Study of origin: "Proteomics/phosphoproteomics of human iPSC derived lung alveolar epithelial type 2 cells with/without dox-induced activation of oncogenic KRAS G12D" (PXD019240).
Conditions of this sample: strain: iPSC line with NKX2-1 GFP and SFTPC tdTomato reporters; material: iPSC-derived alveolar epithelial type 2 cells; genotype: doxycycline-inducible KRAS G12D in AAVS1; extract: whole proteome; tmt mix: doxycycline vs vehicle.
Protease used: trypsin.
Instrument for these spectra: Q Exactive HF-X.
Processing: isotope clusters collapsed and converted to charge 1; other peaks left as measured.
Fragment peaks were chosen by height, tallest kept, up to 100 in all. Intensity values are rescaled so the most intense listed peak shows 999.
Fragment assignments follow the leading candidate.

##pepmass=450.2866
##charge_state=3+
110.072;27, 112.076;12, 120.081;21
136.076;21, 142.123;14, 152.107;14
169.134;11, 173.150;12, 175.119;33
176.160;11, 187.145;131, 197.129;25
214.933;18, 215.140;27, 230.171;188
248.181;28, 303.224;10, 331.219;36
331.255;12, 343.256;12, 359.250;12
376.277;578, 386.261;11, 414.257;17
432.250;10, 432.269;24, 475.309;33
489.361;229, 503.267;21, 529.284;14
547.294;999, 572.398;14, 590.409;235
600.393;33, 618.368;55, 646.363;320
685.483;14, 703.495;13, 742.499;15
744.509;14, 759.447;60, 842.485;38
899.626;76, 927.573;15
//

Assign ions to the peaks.
376.277 (y1+) | 489.361 (y2+) | 590.409 (y3+) | 703.495 (y4+) | 331.219 (b1+) | 432.269 (b2+) | 547.294 (b3+) | 646.363 (b4+) | 759.447 (b5+) | 359.250 (y1-NH3+) | 572.398 (y3-H2O+) | 685.483 (y4-H2O+) | 414.257 (b2-H2O+) | 529.284 (b3-H2O+) | 842.485 (b6-H2O+) | 303.224 (a1+) | 618.368 (a4+) | 187.145 (internal LT-CO) | 197.129 (internal LT-H2O) | 215.140 (internal LT) | 230.171 (cleaved tag)

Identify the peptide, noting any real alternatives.
  (+229.16)-TTDVLTIK(+229.16): firm

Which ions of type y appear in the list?
y1, y2, y3 and y4.

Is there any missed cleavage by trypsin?
No, none.